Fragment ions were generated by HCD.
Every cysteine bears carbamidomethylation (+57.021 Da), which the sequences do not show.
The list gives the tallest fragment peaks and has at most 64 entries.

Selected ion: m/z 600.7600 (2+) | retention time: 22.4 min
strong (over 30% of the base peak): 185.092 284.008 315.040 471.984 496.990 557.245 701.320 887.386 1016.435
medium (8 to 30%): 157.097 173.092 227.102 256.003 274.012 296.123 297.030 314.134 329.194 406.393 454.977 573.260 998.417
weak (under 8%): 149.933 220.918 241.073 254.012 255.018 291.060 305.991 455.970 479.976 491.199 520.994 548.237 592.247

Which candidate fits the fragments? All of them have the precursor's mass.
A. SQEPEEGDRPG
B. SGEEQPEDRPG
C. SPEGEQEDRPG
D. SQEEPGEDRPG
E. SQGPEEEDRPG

C.

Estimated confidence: confident, 99%
Ion assignments: 157.097 = a(2); 173.092 = y(2); 185.092 = b(2); 227.102 = internal PE; 296.123 = b(3)-H2O; 314.134 = b(3); 329.194 = y(3); 548.237 = y(10)-H2O++; 557.245 = y(10)++; 573.260 = y(5); 592.247 = parent-NH3++; 701.320 = y(6); 887.386 = y(8); 998.417 = y(9)-H2O; 1016.435 = y(9)